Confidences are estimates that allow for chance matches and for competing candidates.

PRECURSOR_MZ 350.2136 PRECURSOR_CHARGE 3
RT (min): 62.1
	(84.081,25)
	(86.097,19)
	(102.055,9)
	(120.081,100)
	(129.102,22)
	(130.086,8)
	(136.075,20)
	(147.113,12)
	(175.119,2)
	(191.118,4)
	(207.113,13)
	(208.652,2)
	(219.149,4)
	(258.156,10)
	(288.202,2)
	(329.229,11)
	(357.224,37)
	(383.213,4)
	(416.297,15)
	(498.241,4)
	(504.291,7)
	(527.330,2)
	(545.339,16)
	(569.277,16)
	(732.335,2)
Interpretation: RTVFELRK
Confidence: 0.99
Elemental formula: C47H81N15O12 | Calculated monoisotopic mass: 1047.6189 Da | Bond coverage: 5 of 7 | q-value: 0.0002 | From protein: DNA gyrase subunit A (gyrA, Q88M08) | Organism: Pseudomonas putida | Observed mass: 1047.619 Da
Peak identities:
84.081  Imm-K-NH3
86.097  Imm-L/I
102.055  Imm-E
120.081  Imm-F
129.102  y1-H2O
130.086  y1-NH3
147.113  y1
208.652  y3(2+)
258.156  b2
329.229  a3
357.224  b3
416.297  y3
504.291  b4
527.330  y4-H2O
545.339  y4

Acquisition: Sample origin: Pseudomonas putida KT2440. Sample conditions: strain: PaW85 (KT2440 isogenic); material: whole cells; genotype: truA deletion; medium: M9 glucose + casamino acids; time: mid-log phase. Protease for the digest: trypsin. Measurements were performed with LTQ Orbitrap XL as the instrument.